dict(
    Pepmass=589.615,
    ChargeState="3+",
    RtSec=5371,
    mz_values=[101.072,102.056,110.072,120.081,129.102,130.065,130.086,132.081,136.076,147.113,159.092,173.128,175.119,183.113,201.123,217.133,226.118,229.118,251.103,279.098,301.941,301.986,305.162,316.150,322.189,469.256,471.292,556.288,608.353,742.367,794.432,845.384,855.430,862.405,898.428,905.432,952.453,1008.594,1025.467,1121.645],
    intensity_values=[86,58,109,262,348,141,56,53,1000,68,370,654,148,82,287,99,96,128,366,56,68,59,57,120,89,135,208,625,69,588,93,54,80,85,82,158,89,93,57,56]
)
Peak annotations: [(175.119, "y1 +R"), (322.189, "y2 +F"), (469.256, "y3 +F"), (556.288, "y4 +S"), (742.367, "y5 +W"), (905.432, "y6 +Y"), (862.405, "b7"), (1025.467, "b8 +Y"), (305.162, "y2-NH3"), (845.384, "b7-NH3"), (101.072, "imm. Q"), (120.081, "imm. F"), (136.076, "imm. Y"), (159.092, "imm. W")]
Best hit: VKDNYNQYWSFFR
Chance of being right: 99%
Not ruled out: none
Explained intensity: 51%; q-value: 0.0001; From protein: 24-methylenesterol C-methyltransferase 3 (SMT3, Q94JS4); Species: Arabidopsis thaliana; Stretches of unproven order: V1-Q7

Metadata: The sample was taken from Arabidopsis thaliana. Sample conditions: strain: Columbia-0; genotype: wild type. Cleavage enzyme: trypsin. Fragmentation by HCD; spectra measured on Q Exactive HF.